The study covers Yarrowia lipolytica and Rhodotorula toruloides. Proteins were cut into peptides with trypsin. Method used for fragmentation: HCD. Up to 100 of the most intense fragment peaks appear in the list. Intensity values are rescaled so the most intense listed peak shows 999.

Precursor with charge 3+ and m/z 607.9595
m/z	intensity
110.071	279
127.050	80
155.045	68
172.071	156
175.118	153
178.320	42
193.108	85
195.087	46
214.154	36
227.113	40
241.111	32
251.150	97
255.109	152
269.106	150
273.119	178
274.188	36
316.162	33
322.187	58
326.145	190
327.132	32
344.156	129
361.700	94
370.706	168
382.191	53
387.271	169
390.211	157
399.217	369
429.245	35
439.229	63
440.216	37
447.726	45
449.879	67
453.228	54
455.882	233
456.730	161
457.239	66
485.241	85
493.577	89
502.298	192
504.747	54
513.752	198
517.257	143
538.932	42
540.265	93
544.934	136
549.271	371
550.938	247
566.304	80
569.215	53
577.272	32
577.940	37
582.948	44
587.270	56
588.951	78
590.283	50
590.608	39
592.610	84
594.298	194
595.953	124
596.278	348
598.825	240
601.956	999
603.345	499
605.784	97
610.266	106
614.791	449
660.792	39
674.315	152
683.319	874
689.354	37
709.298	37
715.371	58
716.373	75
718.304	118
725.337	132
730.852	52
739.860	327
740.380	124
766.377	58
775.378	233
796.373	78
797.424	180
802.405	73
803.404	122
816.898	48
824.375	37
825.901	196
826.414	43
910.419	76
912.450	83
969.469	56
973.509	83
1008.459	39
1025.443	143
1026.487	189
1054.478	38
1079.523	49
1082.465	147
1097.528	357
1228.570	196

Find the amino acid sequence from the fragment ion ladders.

In neutral form, the 3+ precursor at m/z 607.9595 has a mass of 1820.857 Da.

From a start of water plus a proton (19.018), the y ions read from the C-terminal end:
y1 175.118: +156.100 = R
y2 274.188: +99.070 = V
y3 387.271: +113.083 = L/I
y4 502.298: +115.027 = D
y5 603.345: +101.047 = T
y7 797.424: +194.079 = possibly G + H
y8 912.450: +115.026 = tentatively D
y9 969.469: +57.019 = G
y10 1026.487: +57.018 = G
y11 1097.528: +71.041 = A
y12 1228.570: +131.042 = M
Remainder from the last y ion to MH+: 593.29 = residues not identified by this step

b-ion ladder, read starting at the N-terminus, from a single proton (1.007):
b2 172.071: +171.064 = possibly G + N
b3 273.119: +101.048 = T
b4 344.156: +71.037 = A
b5 457.239: +113.083 = L/I
b6 594.298: +137.059 = H
b7 725.337: +131.039 = M
b8 796.373: +71.036 = A
b? 910.419: +114.046 = tentatively N, or G + G
b? 1025.443: +115.024 = tentatively D
b? 1082.465: +57.022 = G

From b 1082.465, y 603.345 and the neutral mass: 137.06 = H

That gives [171.064]TALHMAGG[115.024]GHTDLVR; these steps do not settle the rest. Any L could be I.

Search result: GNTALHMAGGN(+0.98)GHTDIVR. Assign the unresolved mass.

GN weighs 171.064, for the gap of 171.064.
N(+0.98) weighs 115.027, for the gap of 115.024.
The whole peptide comes to 1820.859 Da, against 1820.857 measured.

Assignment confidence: very strong
Peak identities: 110.071: immonium H, 155.045: b2-NH3, 172.071: b2, 175.118: y1, 195.087: int GH, 241.111: int HM-CO, 251.150: int LH, 255.109: b3-H2O, 269.106: int HM, 273.119: b3, 274.188: y2, 316.162: a4, 322.187: int ALH, 326.145: b4-H2O, 327.132: b4-NH3, 344.156: b4, 361.700: y6-H2O(2+), 370.706: y6(2+), 382.191: int LHM, 387.271: y3, 390.211: y7-H2O(2+), 399.217: y7(2+), 429.245: a5, 439.229: b5-H2O, 440.216: b5-NH3, 447.726: y8-H2O(2+), 453.228: int ALHM, 456.730: y8(2+), 457.239: b5, 485.241: y9(2+), 502.298: y4, 504.747: y10-H2O(2+), 513.752: y10(2+), 517.257: y15(3+), 540.265: y11-H2O(2+), 549.271: y11(2+), 550.938: y16(3+), 566.304: a6, 577.272: b6-NH3, 588.951: y17(3+), 594.298: b6, 601.956: parent-H2O(3+), 603.345: y5, 605.784: y12-H2O(2+), 610.266: b13(2+), 614.791: y12(2+), 660.792: b14(2+), 674.315: y13-H2O(2+), 683.319: y13(2+), 709.298: b15-H2O(2+), 718.304: b15(2+), 725.337: b7, 730.852: y14-H2O(2+), 739.860: y14(2+), 766.377: y15-H2O(2+), 775.378: y15(2+), 796.373: b8, 797.424: y7, 816.898: y16-H2O(2+), 824.375: b17(2+), 825.901: y16(2+), 910.419: b10, 912.450: y8, 969.469: y9, 1025.443: b11, 1026.487: y10, 1054.478: a12, 1079.523: y11-H2O, 1082.465: b12, 1097.528: y11, 1228.570: y12